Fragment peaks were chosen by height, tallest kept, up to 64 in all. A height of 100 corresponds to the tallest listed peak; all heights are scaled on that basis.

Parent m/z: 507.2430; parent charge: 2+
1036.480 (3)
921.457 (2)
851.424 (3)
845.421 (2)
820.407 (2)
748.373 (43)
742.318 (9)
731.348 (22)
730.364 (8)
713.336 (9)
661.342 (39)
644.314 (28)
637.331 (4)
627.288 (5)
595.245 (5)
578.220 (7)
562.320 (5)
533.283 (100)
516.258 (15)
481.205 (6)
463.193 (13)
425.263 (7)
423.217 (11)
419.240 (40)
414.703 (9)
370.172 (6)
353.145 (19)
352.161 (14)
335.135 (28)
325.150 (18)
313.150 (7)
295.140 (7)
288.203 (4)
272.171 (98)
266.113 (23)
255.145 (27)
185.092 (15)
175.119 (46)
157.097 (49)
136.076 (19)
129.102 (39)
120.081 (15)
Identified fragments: y1+ (175.119), y2+ (272.171), y3+ (419.240), y4+ (533.283), y5+ (661.342), y6+ (748.373), y7+ (845.421), y7++ (423.217), b3+ (266.113), b4+ (353.145), b5+ (481.205), b6+ (595.245), b7+ (742.318), y2-NH3+ (255.145), y4-NH3+ (516.258), y5-NH3+ (644.314), y6-H2O+ (730.364), y6-NH3+ (731.348), y7-NH3++ (414.703), b4-H2O+ (335.135), b5-H2O+ (463.193), b6-NH3+ (578.220), a4+ (325.150), int PS-CO (157.097), int PS (185.092), int PSQ-H2O (295.140), int PSQ (313.150), int GPSQ (370.172), F immonium (120.081)
Likeliest peptide: (-17.03)-QGPSQNFPR (high)
Modifications: cyclisation to pyroglutamate on the N-terminus; Monoisotopic mass: 1012.4726 Da; Intensity explained: 86%; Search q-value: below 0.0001; Measured neutral mass: 1012.471 Da; Residues the ladder does not order: Q1-G2

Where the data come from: Taxon: Homo sapiens. Cleavage enzyme: trypsin. Data were collected with HCD fragmentation on Orbitrap Exploris 480.